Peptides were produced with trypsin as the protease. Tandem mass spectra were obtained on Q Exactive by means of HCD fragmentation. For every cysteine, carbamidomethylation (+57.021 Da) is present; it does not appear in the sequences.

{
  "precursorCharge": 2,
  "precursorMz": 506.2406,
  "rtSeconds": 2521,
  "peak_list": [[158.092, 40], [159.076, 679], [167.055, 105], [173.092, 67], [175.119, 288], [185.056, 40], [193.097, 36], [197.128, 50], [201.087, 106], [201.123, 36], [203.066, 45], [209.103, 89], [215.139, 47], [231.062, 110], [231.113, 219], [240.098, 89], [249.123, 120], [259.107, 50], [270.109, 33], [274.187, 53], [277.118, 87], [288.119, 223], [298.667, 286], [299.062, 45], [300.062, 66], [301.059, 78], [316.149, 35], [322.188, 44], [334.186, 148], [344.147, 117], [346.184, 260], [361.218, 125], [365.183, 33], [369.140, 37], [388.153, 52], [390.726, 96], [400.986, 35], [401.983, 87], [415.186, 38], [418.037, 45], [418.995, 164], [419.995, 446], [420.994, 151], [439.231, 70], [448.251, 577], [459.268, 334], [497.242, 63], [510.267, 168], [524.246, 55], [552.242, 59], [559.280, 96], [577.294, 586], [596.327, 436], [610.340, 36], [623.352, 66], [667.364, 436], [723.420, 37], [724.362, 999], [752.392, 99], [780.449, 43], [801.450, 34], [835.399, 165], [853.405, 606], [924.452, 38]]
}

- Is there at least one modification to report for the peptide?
  None.

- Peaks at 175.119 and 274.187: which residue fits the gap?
  That is a gap of 99.068, so it matches valine (V) (residue mass 99.068).

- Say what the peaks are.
  175.119,y1 +R
274.187,y2 +V
361.218,y3 +S
448.251,y4 +S
577.294,y5 +E
724.362,y6 +F
853.405,y7 +E
159.076,b2 +SA
288.119,b3 +E
158.092,y1-NH3
559.280,y5-H2O
835.399,y7-H2O
270.109,b3-H2O
173.092,int AE-CO
201.087,int AE
249.123,int EF-CO
259.107,int EF-H2O
277.118,int EF

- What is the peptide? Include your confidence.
  SAEFESSVR
Certainty: 99%